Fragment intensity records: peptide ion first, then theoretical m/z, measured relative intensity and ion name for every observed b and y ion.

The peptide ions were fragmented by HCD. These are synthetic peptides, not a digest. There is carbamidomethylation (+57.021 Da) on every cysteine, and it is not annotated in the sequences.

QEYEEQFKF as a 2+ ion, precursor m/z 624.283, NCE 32
166.086 <0.351> y1
258.108 <0.578> b2
294.181 <1.000> y2
421.172 <0.113> b3
441.250 <0.336> y3
541.743 <0.098> b8²⁺
550.214 <0.251> b4
569.308 <0.159> y4
698.351 <0.406> y5
827.393 <0.466> y6
990.457 <0.545> y7
1119.499 <0.136> y8

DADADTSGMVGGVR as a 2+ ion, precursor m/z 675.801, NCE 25
175.119 <0.068> y1
187.071 <0.331> b2
274.187 <0.027> y2
302.098 <0.759> b3
331.209 <0.084> y3
373.135 <0.250> b4
388.230 <0.377> y4
432.224 <0.015> y9²⁺
487.299 <0.222> y5
488.162 <0.182> b5
489.737 <0.018> y10²⁺
525.256 <0.019> y11²⁺
582.769 <0.042> y12²⁺
589.210 <0.178> b6
618.288 <0.012> y13²⁺
618.339 <0.115> y6
675.361 <1.000> y7
676.242 <0.048> b7
733.263 <0.036> b8
762.393 <0.672> y8
863.440 <0.693> y9
864.304 <0.058> b9
963.372 <0.043> b10
978.467 <0.725> y10
1020.394 <0.009> b11
1049.504 <0.318> y11
1164.531 <0.154> y12

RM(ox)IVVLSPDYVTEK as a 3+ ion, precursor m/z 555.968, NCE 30
147.113 <0.132> y1
258.652 <0.124> b4²⁺
276.155 <0.031> y2
308.186 <0.030> b5²⁺
377.203 <0.188> y3
408.244 <0.027> b7²⁺
417.228 <0.122> b3
426.211 <0.675> y7²⁺
469.727 <0.078> y8²⁺
476.271 <0.093> y4
516.296 <0.376> b4
615.365 <1.000> b5
639.335 <0.218> y5
728.449 <0.419> b6
754.362 <0.251> y6
815.481 <0.198> b7
851.415 <0.728> y7
938.447 <0.358> y8
1051.531 <0.107> y9

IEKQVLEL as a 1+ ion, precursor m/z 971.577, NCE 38
243.134 <0.353> b2
371.229 <0.221> b3
499.287 <1.000> b4
598.356 <0.206> b5

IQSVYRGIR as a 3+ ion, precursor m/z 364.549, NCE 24
175.119 <0.050> y1
242.150 <0.050> b2
251.166 <0.004> y4²⁺
332.698 <0.024> y5²⁺
345.224 <0.022> y3
382.232 <0.027> y6²⁺
425.748 <1.000> y7²⁺
489.778 <0.949> y8²⁺
804.436 <0.014> b7

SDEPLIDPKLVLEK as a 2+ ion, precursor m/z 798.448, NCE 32
147.113 <0.143> y1
203.066 <0.336> b2
276.155 <0.117> y2
332.109 <0.152> b3
389.239 <0.152> y3
413.773 <0.066> y7²⁺
429.162 <0.159> b4
471.287 <0.020> y8²⁺
488.308 <0.092> y4
527.829 <0.055> y9²⁺
542.246 <0.159> b5
584.371 <0.081> y10²⁺
601.392 <0.089> y5
632.897 <0.763> y11²⁺
655.330 <0.061> b6
697.419 <0.034> y12²⁺
729.487 <0.020> y6
754.932 <0.015> y13²⁺
770.357 <0.035> b7
826.540 <1.000> y7
941.567 <0.426> y8
1054.651 <0.284> y9
1108.589 <0.030> b10
1167.735 <0.108> y10
1207.657 <0.044> b11
1264.787 <0.238> y11

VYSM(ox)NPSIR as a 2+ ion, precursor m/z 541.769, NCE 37
175.119 <0.305> y1
236.648 <0.029> y4²⁺
263.139 <0.236> b2
288.203 <0.076> y2
350.171 <0.066> b3
367.187 <0.034> y6²⁺
375.235 <0.091> y3
410.703 <0.023> y7²⁺
472.288 <1.000> y4
492.234 <0.018> y8²⁺
497.206 <0.008> b4
586.331 <0.733> y5
733.366 <0.211> y6
820.398 <0.843> y7
983.461 <0.136> y8

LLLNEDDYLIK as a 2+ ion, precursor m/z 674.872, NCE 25
147.113 <0.127> y1
227.175 <0.938> b2
260.197 <0.082> y2
340.259 <0.122> b3
373.281 <0.049> y3
448.224 <0.004> y7²⁺
454.302 <0.042> b4
505.245 <0.029> y8²⁺
536.344 <0.056> y4
561.787 <0.337> y9²⁺
583.345 <0.029> b5
618.330 <0.127> y10²⁺
651.371 <0.052> y5
698.372 <0.007> b6
766.398 <0.205> y6
813.399 <0.010> b7
895.441 <0.282> y7
976.462 <0.036> b8
1009.484 <0.795> y8
1089.546 <0.032> b9
1122.568 <1.000> y9
1202.630 <0.014> b10
1235.652 <0.066> y10

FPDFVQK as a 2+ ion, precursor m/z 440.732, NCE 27
147.113 <0.060> y1
245.128 <0.043> b2
275.171 <0.050> y2
360.155 <0.068> b3
367.198 <1.000> y6²⁺
374.240 <0.036> y3
507.224 <0.017> b4
521.308 <0.089> y4
606.292 <0.028> b5
636.335 <0.268> y5
733.388 <0.433> y6

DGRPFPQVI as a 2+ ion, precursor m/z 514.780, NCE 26
132.102 <0.191> y1
231.170 <0.240> y2
287.143 <0.013> b5²⁺
329.157 <0.056> b3
335.669 <0.109> b6²⁺
399.698 <0.411> b7²⁺
449.233 <0.277> b8²⁺
456.282 <0.085> y4
573.278 <0.387> b5
670.331 <0.020> b6
700.403 <0.014> y6
798.389 <1.000> b7
897.458 <0.309> b8

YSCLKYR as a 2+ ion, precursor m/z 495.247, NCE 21
175.119 <0.129> y1
251.103 <0.305> b2
338.182 <0.286> y2
370.200 <0.958> y5²⁺
411.133 <0.171> b3
413.716 <1.000> y6²⁺
466.277 <0.369> y3
524.217 <0.111> b4
579.361 <0.353> y4
652.312 <0.039> b5
739.392 <0.494> y5
815.376 <0.060> b6
826.424 <0.231> y6

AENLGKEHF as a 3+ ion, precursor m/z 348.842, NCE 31
166.086 <0.290> y1
201.087 <0.155> b2
303.145 <1.000> y2
365.698 <0.171> y6²⁺
432.188 <0.295> y3
560.283 <0.104> y4
617.304 <0.787> y5
730.388 <0.215> y6

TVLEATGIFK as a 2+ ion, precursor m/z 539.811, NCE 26
147.113 <0.021> y1
201.123 <0.431> b2
294.181 <0.039> y2
314.207 <0.056> b3
407.265 <0.005> y3
439.753 <0.127> y8²⁺
443.250 <0.024> b4
464.287 <0.031> y4
489.287 <0.010> y9²⁺
514.287 <0.006> b5
565.334 <0.056> y5
615.335 <0.005> b6
636.372 <0.239> y6
672.356 <0.004> b7
765.414 <0.315> y7
878.498 <1.000> y8
977.567 <0.013> y9